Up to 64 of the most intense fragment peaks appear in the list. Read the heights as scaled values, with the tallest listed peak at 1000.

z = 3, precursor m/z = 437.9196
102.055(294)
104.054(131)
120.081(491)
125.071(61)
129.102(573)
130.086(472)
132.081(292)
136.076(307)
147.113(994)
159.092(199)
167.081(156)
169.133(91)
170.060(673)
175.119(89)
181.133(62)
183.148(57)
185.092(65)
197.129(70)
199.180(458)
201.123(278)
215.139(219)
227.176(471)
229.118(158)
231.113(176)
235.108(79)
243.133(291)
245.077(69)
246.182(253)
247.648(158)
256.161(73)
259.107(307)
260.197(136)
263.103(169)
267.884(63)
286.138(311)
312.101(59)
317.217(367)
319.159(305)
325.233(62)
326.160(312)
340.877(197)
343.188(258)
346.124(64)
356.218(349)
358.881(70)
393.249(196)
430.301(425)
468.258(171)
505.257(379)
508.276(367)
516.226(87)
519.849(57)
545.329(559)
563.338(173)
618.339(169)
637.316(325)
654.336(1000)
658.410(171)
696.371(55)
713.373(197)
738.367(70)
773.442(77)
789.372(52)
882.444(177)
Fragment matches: 147.113 y1; 260.197 y2; 317.217 y3; 430.301 y4; 545.329 y5; 658.410 y6; 773.442 y7; 563.338 y10(2+); 343.188 b2; 654.336 b5; 882.444 b7; 129.102 y1-H2O; 130.086 y1-NH3; 326.160 b2-NH3; 637.316 b5-NH3; 319.159 b5-NH3(2+); 286.138 int(DLG); 468.258 int(RPVD); 159.092 imm(W)
Peptide call: WRPVDIDLGLK
Posterior probability: 0.99
Other possibilities: -
PTMs: none
Calculated monoisotopic mass: 1310.7347 Da
Matched intensity: 45%
Backbone bonds with an ion: 9 of 10
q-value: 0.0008
From protein: Tricalbin-2 (TCB2, P48231)
Taxon: Saccharomyces cerevisiae
Peptide ends: one end was not made by the enzyme
Residues the ladder does not order: P3-V4

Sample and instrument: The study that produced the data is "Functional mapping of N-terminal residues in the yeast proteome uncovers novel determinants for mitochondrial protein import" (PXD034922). The sample was sourced from Saccharomyces cerevisiae. Conditions of this sample: strain: BY4741; material: cells; genotype: ARD1-protein A tagged; treatment: bait Ard1p (NatA); extract: IgG affinity purification of translating ribosomes (sel-TRAP). Proteins were cut into peptides with trypsin. Fragmentation was carried out by HCD, with Q Exactive as the instrument.